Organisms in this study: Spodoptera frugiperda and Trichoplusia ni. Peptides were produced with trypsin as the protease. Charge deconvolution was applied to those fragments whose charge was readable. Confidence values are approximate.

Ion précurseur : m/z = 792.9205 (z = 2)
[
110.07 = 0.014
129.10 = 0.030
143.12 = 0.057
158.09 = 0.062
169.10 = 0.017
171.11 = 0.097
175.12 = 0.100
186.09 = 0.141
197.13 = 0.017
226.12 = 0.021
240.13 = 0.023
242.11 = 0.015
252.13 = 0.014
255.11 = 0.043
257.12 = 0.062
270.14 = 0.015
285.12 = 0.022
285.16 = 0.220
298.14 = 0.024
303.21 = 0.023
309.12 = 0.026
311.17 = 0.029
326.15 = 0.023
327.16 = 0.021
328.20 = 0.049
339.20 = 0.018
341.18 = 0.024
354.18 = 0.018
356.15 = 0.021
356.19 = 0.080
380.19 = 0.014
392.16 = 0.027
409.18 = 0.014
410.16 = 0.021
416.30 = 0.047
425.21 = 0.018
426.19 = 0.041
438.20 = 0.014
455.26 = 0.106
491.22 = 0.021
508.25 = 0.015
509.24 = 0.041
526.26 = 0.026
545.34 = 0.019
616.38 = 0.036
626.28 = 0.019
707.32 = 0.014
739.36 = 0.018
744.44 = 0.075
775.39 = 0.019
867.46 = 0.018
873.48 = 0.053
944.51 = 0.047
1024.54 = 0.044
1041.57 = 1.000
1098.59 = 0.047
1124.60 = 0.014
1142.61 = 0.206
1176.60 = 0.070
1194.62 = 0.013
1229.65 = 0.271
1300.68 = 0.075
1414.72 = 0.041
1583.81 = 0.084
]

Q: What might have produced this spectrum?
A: VANASTPAEQAELKR, secure

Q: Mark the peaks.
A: {"1041.57": "y_9", "1229.65": "y_11", "285.16": "b_3", "1142.61": "y_10", "186.09": "internal AN", "175.12": "y_1", "171.11": "b_2", "356.19": "b_4", "1300.68": "y_12", "744.44": "y_6", "257.12": "internal ANA", "158.09": "y_1-NH3", "143.12": "a_2", "873.48": "y_7", "328.20": "a_4", "944.51": "y_8", "416.30": "y_3", "1024.54": "y_9-NH3", "1414.72": "y_13", "426.19": "b_5-NH3", "616.38": "y_5", "526.26": "b_6-H2O", "298.14": "internal PAE", "303.21": "y_2", "545.34": "y_4", "626.28": "internal PAEQAE", "425.21": "b_5-H2O", "169.10": "internal PA", "270.14": "internal TPA", "252.13": "internal TPA-H2O", "1124.60": "y_10-H2O"}

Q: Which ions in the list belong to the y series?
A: y1, y2, y3, y4, y5, y6, y7, y8, y9, y10, y11, y12 and y13.

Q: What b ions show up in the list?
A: b2, b3 and b4.

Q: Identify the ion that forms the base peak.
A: The ion at m/z 1041.57 is y_9, corresponding to the last 9 residues (PAEQAELKR), charge 1+.